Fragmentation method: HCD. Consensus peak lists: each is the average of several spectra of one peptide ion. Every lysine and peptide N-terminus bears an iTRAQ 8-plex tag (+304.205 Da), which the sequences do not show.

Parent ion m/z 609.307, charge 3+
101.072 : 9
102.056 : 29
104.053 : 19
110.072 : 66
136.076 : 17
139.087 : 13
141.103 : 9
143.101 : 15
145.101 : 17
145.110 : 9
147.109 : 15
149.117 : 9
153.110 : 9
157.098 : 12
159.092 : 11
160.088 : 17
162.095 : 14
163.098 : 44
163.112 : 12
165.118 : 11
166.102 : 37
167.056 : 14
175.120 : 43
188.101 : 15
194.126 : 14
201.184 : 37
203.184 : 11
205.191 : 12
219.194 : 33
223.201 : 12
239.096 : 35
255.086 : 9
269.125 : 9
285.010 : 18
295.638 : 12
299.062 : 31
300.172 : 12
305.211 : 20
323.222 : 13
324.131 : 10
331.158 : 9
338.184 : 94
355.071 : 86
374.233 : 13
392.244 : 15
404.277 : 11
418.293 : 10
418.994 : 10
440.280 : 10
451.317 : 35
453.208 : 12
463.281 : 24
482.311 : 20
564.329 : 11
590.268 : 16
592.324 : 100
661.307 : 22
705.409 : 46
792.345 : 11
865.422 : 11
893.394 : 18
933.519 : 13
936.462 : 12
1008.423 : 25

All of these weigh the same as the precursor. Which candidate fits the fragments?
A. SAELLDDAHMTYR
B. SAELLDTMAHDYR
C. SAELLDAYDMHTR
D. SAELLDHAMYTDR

SAELLDTMAHDYR, option B.

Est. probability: 99%
Assignments:
175.120  y1
338.184  y2
453.208  y3
590.268  y4
295.638  y4++
661.307  y5
331.158  y5++
792.345  y6
893.394  y7
1008.423  y8
392.244  b1
463.281  b2
592.324  b3
705.409  b4
933.519  b6
564.329  a3
324.131  int. AHD
102.056  immonium E
104.053  immonium M
110.072  immonium H
136.076  immonium Y
305.211  intact tag